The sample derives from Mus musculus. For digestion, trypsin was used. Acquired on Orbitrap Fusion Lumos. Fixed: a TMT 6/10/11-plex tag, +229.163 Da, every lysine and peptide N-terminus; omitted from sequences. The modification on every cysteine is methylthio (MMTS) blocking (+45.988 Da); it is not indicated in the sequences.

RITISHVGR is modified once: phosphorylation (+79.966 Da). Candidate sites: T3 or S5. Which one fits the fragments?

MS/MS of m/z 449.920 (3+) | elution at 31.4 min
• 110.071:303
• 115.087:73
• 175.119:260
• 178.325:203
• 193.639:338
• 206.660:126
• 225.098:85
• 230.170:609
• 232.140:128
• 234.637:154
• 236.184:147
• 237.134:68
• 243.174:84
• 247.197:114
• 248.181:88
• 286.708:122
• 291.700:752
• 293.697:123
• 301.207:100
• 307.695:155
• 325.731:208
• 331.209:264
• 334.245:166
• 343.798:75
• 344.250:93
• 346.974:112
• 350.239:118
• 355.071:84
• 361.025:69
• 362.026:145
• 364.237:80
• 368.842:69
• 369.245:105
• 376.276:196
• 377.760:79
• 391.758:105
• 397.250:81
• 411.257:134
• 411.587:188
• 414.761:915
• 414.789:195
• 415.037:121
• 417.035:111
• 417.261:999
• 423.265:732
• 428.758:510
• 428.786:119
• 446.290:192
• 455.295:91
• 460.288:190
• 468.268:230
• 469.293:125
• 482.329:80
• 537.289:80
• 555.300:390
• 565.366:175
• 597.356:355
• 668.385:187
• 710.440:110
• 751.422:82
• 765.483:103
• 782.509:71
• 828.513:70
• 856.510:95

Evidence: y(5) at 555.300 and y(6) at 668.385. Fits T3. Does not fit S5. T3 is the modified position, so the peptide reads RIT[Phospho]ISHVGR.

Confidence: near certain
Matched peaks: H immonium = 110.071, y(1) = 175.119, b(1)(2+) = 193.639, cleaved tag = 230.170, y(2) = 232.140, y(4)(2+) = 234.637, b(3)-H3PO4(2+) = 291.700, y(3) = 331.209, b(5)-H3PO4(2+) = 391.758, p-H3PO4(3+) = 417.261, b(6)-H3PO4(2+) = 460.288, y(4) = 468.268, b(2)-NH3 = 482.329, y(5)-H2O = 537.289, y(5) = 555.300, y(6) = 668.385, y(7)-H3PO4 = 751.422, b(5)-H3PO4 = 782.509